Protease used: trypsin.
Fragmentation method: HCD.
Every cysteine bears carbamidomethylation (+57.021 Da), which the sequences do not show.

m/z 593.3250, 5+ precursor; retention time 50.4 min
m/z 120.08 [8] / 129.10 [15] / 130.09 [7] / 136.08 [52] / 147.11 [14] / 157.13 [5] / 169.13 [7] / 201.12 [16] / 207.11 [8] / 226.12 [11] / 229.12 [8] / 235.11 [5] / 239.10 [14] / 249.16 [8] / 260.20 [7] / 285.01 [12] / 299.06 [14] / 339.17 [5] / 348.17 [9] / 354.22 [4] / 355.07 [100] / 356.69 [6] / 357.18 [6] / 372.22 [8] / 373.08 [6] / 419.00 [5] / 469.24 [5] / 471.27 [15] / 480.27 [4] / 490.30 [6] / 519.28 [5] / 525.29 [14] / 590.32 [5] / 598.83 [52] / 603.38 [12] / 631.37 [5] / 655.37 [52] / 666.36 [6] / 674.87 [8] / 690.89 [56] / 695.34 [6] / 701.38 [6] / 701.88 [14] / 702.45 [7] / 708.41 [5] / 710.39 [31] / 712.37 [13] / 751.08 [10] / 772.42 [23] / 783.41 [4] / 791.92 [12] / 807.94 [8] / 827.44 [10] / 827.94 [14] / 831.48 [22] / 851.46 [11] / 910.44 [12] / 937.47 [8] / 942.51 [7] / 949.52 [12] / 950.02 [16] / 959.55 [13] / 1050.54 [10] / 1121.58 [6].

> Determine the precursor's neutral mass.
In daltons, 2961.589, from (m/z − 1.00728) × 5.

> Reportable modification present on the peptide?
The answer is no.

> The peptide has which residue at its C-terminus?
K, that is, lysine.

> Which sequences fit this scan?
#1 KKDPNEPQKPVSAYALFFRDTQAAIK	99%

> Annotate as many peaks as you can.
120.08 [immonium F], 129.10 [b_2^2+], 130.09 [y_1-NH3], 136.08 [immonium Y], 147.11 [y_1], 207.11 [int(AY-CO)], 226.12 [int(PQ)], 235.11 [int(AY)], 260.20 [y_2], 348.17 [b_6-NH3^2+], 354.22 [b_3-H2O], 356.69 [b_6^2+], 372.22 [b_3], 469.24 [b_8^2+], 525.29 [y_9^2+], 590.32 [y_10-NH3^2+], 598.83 [y_10^2+], 655.37 [y_11^2+], 666.36 [b_12-NH3^2+], 674.87 [b_12^2+], 690.89 [y_12^2+], 695.34 [b_6-NH3], 701.38 [b_13-H2O^2+], 701.88 [b_13-NH3^2+], 710.39 [b_13^2+], 712.37 [b_6], 751.08 [y_20^3+], 772.42 [y_13^2+], 783.41 [b_14-NH3^2+], 791.92 [b_14^2+], 807.94 [y_14^2+], 827.44 [b_15^2+], 827.94 [b_15^2+ iso1], 851.46 [y_15^2+], 949.52 [y_17^2+], 950.02 [y_17^2+ iso1]

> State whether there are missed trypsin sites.
Yes, 3; the enzyme did not cut after K1, K2 and R19.